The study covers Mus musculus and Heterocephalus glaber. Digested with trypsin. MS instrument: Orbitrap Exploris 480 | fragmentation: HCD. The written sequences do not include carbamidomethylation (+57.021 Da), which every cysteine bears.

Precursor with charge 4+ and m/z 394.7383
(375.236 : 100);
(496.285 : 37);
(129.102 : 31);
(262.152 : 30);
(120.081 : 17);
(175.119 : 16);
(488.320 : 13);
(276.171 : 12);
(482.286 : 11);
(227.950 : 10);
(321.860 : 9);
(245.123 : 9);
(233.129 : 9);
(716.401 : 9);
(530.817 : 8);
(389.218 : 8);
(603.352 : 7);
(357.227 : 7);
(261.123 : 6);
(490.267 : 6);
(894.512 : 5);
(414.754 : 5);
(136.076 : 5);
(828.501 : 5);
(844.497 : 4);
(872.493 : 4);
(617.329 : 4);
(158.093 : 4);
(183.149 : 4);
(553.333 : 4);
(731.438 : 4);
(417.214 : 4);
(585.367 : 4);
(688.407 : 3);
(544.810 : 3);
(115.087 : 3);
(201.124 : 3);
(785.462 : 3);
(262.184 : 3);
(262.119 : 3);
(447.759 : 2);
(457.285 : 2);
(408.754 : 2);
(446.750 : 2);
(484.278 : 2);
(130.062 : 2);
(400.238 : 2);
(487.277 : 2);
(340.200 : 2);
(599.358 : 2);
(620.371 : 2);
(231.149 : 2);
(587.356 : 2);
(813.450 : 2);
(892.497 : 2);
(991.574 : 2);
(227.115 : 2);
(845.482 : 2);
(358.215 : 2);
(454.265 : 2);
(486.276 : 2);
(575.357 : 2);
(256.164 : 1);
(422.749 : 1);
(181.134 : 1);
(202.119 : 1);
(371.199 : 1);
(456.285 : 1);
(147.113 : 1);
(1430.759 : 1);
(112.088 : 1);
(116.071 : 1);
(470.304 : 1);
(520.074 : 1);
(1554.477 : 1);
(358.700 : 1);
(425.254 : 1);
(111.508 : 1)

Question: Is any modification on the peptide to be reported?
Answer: The answer is no.

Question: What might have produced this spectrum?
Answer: FKVDLKPYPIISR [99%]

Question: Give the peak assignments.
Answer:
  112.088 imm(R-NH3)
  120.081 imm(F)
  136.076 imm(Y)
  158.093 y(1)-NH3
  175.119 y(1)
  201.124 int(IS)
  233.129 int(PY-CO)
  245.123 y(2)-NH3
  261.123 int(PY)
  262.152 y(2)
  276.171 b(2)
  357.227 b(3)-H2O
  358.215 b(3)-NH3
  375.236 b(3)
  389.218 int(KPY)
  414.754 b(7)++
  454.265 int(DLKP)
  456.285 int(KVDL)
  470.304 y(4)-H2O
  487.277 b(8)-H2O++
  488.320 y(4)
  490.267 b(4)
  496.285 b(8)++
  544.810 b(9)++
  575.357 a(5)
  585.367 y(5)
  603.352 b(5)
  731.438 b(6)
  828.501 b(7)
  845.482 y(7)
  991.574 b(8)

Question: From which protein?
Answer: Maleylacetoacetate isomerase (GSTZ1, A0A0N8ESN9, Heterocephalus glaber), residues 228 to 240; number of other genes with the same peptide: 1.

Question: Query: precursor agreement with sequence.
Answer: Calculated m/z 394.7369 implies an error of +3.6 ppm.

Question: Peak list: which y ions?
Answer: y1, y2, y4, y5 and y7.